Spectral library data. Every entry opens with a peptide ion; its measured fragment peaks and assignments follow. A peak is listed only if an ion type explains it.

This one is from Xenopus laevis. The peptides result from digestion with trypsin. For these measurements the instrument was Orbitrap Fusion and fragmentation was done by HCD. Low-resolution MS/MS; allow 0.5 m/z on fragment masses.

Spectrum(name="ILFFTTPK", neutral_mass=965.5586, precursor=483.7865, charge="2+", peak_list=[(129.07, 16, "y1-H2O"), (147.05, 17, "y1"), (199.16, 100, "a2"), (227.16, 41, "b2"), (244.12, 66, "y2"), (345.24, 13, "y3"), (446.22, 16, "y4"), (593.25, 28, "y5"), (594.26, 12, "y5 13C"), (705.43, 3, "b6-H2O"), (740.29, 77, "y6"), (835.39, 6, "y7-H2O"), (853.44, 23, "y7"), (854.45, 14, "y7 13C")])
Confidence: confident

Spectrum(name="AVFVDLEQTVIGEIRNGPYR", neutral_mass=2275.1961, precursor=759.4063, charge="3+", peak_list=[(120.20, 11, "imm. F"), (143.06, 24, "a2"), (171.02, 16, "b2"), (175.14, 6, "y1"), (318.15, 15, "b3"), (438.34, 3, "y7^2"), (492.28, 2, "y4"), (531.42, 8, "y9^2"), (752.14, 25, "y13^2"), (816.64, 40, "y14^2"), (872.77, 15, "y15^2"), (930.73, 100, "y16^2"), (980.28, 50, "y17^2"), (1053.84, 56, "y18^2")])
Confidence: confident